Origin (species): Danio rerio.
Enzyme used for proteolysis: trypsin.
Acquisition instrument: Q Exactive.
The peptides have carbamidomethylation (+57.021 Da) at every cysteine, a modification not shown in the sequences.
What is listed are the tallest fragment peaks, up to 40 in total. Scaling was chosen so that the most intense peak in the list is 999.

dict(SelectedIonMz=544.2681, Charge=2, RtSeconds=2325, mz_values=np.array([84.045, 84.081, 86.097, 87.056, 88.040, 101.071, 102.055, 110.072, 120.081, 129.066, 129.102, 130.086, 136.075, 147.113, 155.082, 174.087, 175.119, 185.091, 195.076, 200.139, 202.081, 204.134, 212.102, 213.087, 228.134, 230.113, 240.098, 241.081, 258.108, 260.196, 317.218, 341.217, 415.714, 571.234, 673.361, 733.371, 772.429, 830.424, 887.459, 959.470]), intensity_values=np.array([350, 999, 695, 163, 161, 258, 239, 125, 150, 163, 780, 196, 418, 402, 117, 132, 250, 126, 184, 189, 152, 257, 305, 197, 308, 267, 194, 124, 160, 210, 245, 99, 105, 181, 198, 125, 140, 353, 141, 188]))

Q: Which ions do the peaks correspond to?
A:
147.113	y1
260.196	y2
733.371	y7
830.424	y8
415.714	y8++
959.470	y9
258.108	b2
129.102	y1-H2O
130.086	y1-NH3
240.098	b2-H2O
241.081	b2-NH3
101.071	a1
230.113	a2
571.234	internal PGSEAE
84.045	Imm-E-H2O
84.081	Imm-K-NH3
86.097	Imm-L/I
102.055	Imm-E

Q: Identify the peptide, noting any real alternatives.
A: QEPGSEAEIK (confident, 99%)

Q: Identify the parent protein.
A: Glutathione peroxidase (gpx4b, A0A8M1N743), residues 102 to 111.